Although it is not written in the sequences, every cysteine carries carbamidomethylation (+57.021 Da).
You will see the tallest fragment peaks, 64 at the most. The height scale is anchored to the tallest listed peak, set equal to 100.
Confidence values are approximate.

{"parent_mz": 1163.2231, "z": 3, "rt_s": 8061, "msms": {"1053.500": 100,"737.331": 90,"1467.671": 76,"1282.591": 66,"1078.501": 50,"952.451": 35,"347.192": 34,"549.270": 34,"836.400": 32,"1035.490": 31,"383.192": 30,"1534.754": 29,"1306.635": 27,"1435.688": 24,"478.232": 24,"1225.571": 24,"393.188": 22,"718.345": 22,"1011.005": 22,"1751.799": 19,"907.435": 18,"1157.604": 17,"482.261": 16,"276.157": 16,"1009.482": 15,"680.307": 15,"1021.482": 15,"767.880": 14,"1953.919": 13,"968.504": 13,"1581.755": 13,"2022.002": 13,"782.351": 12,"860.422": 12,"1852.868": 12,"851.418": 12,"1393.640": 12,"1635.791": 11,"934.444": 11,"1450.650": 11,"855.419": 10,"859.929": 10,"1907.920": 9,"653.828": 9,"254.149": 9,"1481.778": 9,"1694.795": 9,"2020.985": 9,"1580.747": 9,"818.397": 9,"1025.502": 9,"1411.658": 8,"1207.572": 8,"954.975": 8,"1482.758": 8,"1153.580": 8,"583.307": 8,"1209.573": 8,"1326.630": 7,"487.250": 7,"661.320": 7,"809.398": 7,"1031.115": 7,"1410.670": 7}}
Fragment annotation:
276.157 y2
347.192 y3
478.232 y4
549.270 y5
680.307 y6
737.331 y7
836.400 y8
907.435 y9
1021.482 y10
1078.501 y11
1225.571 y12
1282.591 y13
1467.671 y15
1580.747 y16
1694.795 y17
1751.799 y18
1852.868 y19
1953.919 y20
393.188 b4
782.351 b7
952.451 b9
1053.500 b10
1207.572 b12
1306.635 b13
653.828 b13++
1435.688 b14
718.345 b14++
1534.754 b15
767.880 b15++
1635.791 b16
818.397 b16++
1907.920 b19
2020.985 b20
1011.005 b20++
1326.630 b27++
1450.650 y15-NH3
1209.573 y25-NH3++
934.444 b9-H2O
1035.490 b10-H2O
809.398 b16-H2O++
859.929 b17-H2O++
1025.502 a10
254.149 internal PGV
383.192 internal PGVE
482.261 internal PGVEV
583.307 internal PGVEVT
661.320 internal PEYGLT
1581.755 y16 iso1
2022.002 b20 iso1
Likeliest peptide: TPGHPEYGLTPGVEVTTGNLGQGFGNAVGMAMAEK
Posterior probability: 99%
Formula: C151H235N41O50S2
Bonds covered: 25 of 34
From protein: Transketolase (tkt, O67642)
Position in protein: 127-161

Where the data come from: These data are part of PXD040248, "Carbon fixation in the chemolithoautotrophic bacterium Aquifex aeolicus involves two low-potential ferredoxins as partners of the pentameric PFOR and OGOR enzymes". The analysed material came from Aquifex aeolicus. Recorded for this sample: strain: VF5; material: cells; medium: SME mineral medium with thiosulfate under H2/CO2; time: late exponential phase; extract: total protein extract (5% SDS), S-Trap digestion. The proteins had been digested by trypsin. These are HCD spectra acquired on Q Exactive.